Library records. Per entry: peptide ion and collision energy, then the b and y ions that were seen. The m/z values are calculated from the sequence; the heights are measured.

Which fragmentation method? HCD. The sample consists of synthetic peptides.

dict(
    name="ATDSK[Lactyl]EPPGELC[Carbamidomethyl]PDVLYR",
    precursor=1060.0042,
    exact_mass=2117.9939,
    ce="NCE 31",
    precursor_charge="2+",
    mz=np.array([173.092, 175.119, 288.119, 338.182, 375.151, 451.266, 550.335, 575.267, 582.790, 659.827, 665.362, 704.310, 762.414, 801.362, 834.875, 872.932, 898.415, 1197.563, 1221.593]),
    rel=np.array([16, 100, 10, 17, 12, 34, 38, 42, 2, 17, 14, 82, 50, 2, 7, 6, 8, 12, 21]),
    label=["b2", "y1", "b3", "y2", "b4", "y3", "y4", "b5", "y9++", "y11++", "y5", "b6", "y6", "b7", "b15++", "y14++", "b8", "b11", "y10"]
)

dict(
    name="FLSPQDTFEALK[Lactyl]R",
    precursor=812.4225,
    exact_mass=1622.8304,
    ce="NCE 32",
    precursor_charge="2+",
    mz=np.array([175.119, 261.160, 348.192, 375.235, 488.319, 559.356, 638.830, 682.346, 688.399, 835.467, 936.515, 1051.542, 1179.600, 1276.653, 1363.685]),
    rel=np.array([32, 55, 9, 26, 20, 32, 100, 31, 17, 44, 28, 78, 18, 33, 44]),
    label=["y1", "b2", "b3", "y2", "y3", "y4", "y10++", "y11++", "y5", "y6", "y7", "y8", "y9", "y10", "y11"]
)

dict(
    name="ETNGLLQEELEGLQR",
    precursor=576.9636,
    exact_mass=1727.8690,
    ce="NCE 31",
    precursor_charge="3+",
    mz=np.array([175.119, 208.634, 231.098, 303.178, 358.208, 402.162, 416.262, 473.283, 487.251, 515.246, 602.326, 628.330, 715.410, 756.389, 885.431, 973.495, 1014.474, 1101.553]),
    rel=np.array([61, 1, 20, 21, 9, 3, 70, 100, 4, 13, 75, 15, 62, 3, 8, 24, 6, 4]),
    label=["y1", "y3++", "b2", "y2", "y6++", "b4", "y3", "y4", "y8++", "b5", "y5", "b6", "y6", "b7", "b8", "y8", "b9", "y9"]
)

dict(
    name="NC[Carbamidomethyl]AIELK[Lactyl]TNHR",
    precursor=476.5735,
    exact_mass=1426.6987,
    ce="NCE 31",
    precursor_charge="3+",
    mz=np.array([175.119, 312.178, 364.196, 420.738, 426.221, 485.259, 527.268, 541.801, 577.320, 627.301, 727.385, 840.469, 969.511, 1082.595]),
    rel=np.array([85, 21, 18, 60, 17, 53, 61, 100, 45, 5, 57, 40, 31, 9]),
    label=["y1", "y2", "y5++", "y6++", "y3", "y7++", "y4", "y8++", "y9++", "b10++", "y5", "y6", "y7", "y8"]
)

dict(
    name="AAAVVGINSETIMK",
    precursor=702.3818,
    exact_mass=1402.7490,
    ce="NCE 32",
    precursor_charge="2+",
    mz=np.array([143.081, 147.113, 214.119, 278.153, 313.187, 391.237, 412.255, 468.247, 469.277, 492.285, 546.292, 582.361, 595.826, 621.328, 666.863, 708.360, 783.436, 822.403, 912.479, 935.487, 992.508, 1013.526, 1091.577, 1190.645, 1261.682, 1332.719]),
    rel=np.array([34, 7, 100, 11, 67, 5, 9, 1, 2, 14, 3, 1, 1, 5, 1, 9, 1, 23, 1, 10, 84, 1, 62, 6, 3, 1]),
    label=["b2", "y1", "b3", "y2", "b4", "y3", "b5", "y8++", "b6", "y4", "y10++", "b7", "y11++", "y5", "y13++", "y6", "b9", "y7", "b10", "y8", "y9", "b11", "y10", "y11", "y12", "y13"]
)

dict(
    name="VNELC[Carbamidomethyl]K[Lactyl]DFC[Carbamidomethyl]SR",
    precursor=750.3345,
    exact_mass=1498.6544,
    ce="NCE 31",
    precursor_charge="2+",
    mz=np.array([175.119, 214.119, 262.151, 343.161, 408.700, 456.245, 579.258, 931.419, 1238.518, 1400.593]),
    rel=np.array([74, 100, 15, 91, 15, 31, 10, 2, 5, 28]),
    label=["y1", "b2", "y2", "b3", "b6++", "b4", "y8++", "b7", "b9", "y10"]
)

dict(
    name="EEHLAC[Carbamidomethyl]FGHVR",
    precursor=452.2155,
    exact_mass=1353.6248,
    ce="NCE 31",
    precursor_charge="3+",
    mz=np.array([175.119, 206.127, 234.638, 259.092, 274.187, 370.655, 388.187, 396.151, 411.246, 423.706, 468.268, 472.700, 480.248, 509.235, 548.777, 580.273, 613.298, 615.336, 740.303, 775.367, 846.404, 944.393, 959.488]),
    rel=np.array([78, 31, 11, 15, 36, 5, 8, 25, 46, 20, 100, 4, 10, 3, 6, 13, 2, 44, 10, 21, 14, 1, 1]),
    label=["y1", "y3++", "y4++", "b2", "y2", "b6++", "y6++", "b3", "y3", "y7++", "y4", "b8++", "y8++", "b4", "y9++", "b5", "y10++", "y5", "b6", "y6", "y7", "b8", "y8"]
)

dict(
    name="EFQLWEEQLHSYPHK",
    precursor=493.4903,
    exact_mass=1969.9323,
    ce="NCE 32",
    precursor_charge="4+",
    mz=np.array([147.113, 211.111, 256.798, 284.172, 316.164, 381.224, 384.693, 405.177, 441.235, 505.264, 518.261, 522.928, 569.786, 631.320, 634.307, 727.347, 768.379, 833.383, 881.463, 1009.521, 1267.607]),
    rel=np.array([89, 2, 5, 41, 1, 76, 16, 100, 12, 8, 27, 4, 59, 20, 78, 7, 29, 2, 16, 1, 6]),
    label=["y1", "y5+++", "y6+++", "y2", "y5++", "y3", "y6++", "b3", "y7++", "y8++", "b4", "y12+++", "y9++", "y5", "y10++", "y11++", "y6", "b6", "y7", "y8", "y10"]
)

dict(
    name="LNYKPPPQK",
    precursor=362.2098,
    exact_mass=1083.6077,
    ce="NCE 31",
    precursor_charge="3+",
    mz=np.array([138.089, 147.113, 228.134, 235.142, 260.150, 283.668, 308.676, 347.716, 357.203, 372.224, 391.198, 405.729, 429.248, 469.277, 486.269, 519.293, 566.330, 616.345, 694.425, 713.398, 857.488]),
    rel=np.array([1, 11, 12, 1, 1, 11, 2, 5, 1, 30, 5, 1, 6, 33, 29, 1, 100, 3, 11, 1, 1]),
    label=["y2++", "y1", "b2", "y4++", "b4++", "y5++", "b5++", "y6++", "b6++", "y3", "b3", "b7++", "y7++", "y4", "y8++", "b4", "y5", "b5", "y6", "b6", "y7"]
)